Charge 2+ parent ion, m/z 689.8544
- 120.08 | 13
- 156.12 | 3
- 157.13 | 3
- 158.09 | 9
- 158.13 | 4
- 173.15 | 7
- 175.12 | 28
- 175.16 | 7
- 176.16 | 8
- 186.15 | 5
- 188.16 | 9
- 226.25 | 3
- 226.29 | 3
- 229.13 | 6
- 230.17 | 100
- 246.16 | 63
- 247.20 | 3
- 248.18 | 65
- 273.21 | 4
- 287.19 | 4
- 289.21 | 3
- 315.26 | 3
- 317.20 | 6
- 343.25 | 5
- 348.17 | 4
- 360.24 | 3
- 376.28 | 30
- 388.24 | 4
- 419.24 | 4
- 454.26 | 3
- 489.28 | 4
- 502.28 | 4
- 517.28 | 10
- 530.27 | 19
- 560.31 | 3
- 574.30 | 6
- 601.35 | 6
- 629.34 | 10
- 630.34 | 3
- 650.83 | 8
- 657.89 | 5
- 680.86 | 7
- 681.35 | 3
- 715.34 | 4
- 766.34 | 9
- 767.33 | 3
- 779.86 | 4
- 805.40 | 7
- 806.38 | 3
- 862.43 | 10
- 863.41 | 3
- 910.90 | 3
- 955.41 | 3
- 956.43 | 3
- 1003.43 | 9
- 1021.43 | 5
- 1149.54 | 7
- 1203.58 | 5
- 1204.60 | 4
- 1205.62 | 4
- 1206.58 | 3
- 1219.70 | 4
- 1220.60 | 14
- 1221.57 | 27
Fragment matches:
y1 +K[+229.1629]: 376.28
y5: 805.40
y6 +G: 862.43
b1 +[+229.1629]-G: 287.19
b2 +T: 388.24
b3 +E: 517.28
b4 +G: 574.30
b8: 1003.43
a3: 489.28
intact tag: 230.17
Call: [+229.1629]-GTEGPGC[+57.0215]DK[+229.1629]
Certainty: 90%
PTMs: a TMT 6/10/11-plex tag on the N-terminus, carbamidomethylation on C7 and a TMT 6/10/11-plex tag on K9
Theoretical neutral mass: 1377.6964 Da
Precursor mass error: -1.6 ppm
Share of listed intensity explained: 29%
Taxon: Homo sapiens
Neutral mass: 1377.694 Da

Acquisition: Sample: Homo sapiens. Conditions of this sample: strain: SaOS-2; material: osteosarcoma cells; tmt mix: MST4 overexpression and empty vector control, three replicates each. Peptides were generated by digestion with trypsin. For these measurements the instrument was Orbitrap Fusion and fragmentation was done by HCD.